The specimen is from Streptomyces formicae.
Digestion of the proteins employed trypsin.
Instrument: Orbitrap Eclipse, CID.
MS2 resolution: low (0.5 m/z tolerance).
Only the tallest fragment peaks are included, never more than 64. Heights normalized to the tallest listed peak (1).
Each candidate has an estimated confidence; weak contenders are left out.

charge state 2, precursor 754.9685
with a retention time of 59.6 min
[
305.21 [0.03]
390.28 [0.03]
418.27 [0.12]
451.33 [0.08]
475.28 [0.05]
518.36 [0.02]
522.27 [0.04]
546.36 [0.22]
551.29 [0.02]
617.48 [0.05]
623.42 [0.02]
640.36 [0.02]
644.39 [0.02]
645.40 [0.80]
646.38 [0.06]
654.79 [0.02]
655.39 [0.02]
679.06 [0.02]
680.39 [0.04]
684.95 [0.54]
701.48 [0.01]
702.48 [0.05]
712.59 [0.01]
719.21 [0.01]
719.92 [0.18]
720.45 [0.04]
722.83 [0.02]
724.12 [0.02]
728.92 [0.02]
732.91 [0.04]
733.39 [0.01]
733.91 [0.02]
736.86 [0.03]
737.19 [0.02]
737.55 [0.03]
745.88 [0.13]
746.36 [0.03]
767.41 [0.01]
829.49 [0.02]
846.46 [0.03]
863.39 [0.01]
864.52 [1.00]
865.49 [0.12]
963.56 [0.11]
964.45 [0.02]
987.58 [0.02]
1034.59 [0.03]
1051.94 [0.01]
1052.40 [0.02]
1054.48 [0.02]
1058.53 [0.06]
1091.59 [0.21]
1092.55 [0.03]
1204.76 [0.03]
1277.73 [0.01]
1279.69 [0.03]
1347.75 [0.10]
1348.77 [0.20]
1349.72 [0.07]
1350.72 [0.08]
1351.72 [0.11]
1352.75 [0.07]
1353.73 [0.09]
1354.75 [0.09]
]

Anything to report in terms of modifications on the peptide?
Yes. Mods: a TMTpro tag on the N-terminus and a TMTpro tag on K10.

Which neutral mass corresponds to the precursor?
First m/z − 1.00728, then × 2: 1507.922 Da.

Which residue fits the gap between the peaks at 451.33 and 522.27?
The spacing comes out at 70.94. That corresponds to alanine (A), residue mass 71.04.

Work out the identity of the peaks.
y1 +K[TMTpro] 451.33 | y2 +A 522.27 | y3 +T 623.42 | y4 +G 680.39 | y6 +PS 864.52 | y7 +V 963.56 | y8 +A 1034.59 | y9 +G 1091.59 | b1 +[TMTpro]-L 418.27 | b2 +G 475.28 | b3 +A 546.36 | b4 +V 645.40 | b6 +PS 829.49 | b8 +GT 987.58 | b9 +A 1058.53 | y6-H2O 846.46 | a1 390.28 | a3 518.36 | a4 617.48 | parent-H2O 2+ 745.88 | b4 isotope 646.38 | y6 isotope 865.49 | y7 isotope 964.45 | y9 isotope 1092.55

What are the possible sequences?
* [TMTpro]-LGAVPSGTAK[TMTpro]	0.99

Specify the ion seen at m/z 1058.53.
The peak at m/z 1058.53 belongs to b9, i.e. the first 9 residues (LGAVPSGTA), charge 1+.

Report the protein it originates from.
Siderophore biosynthesis non-ribosomal peptide synthetase modules (KY5_3423, A0A291Q9R1), residues 1453 to 1462.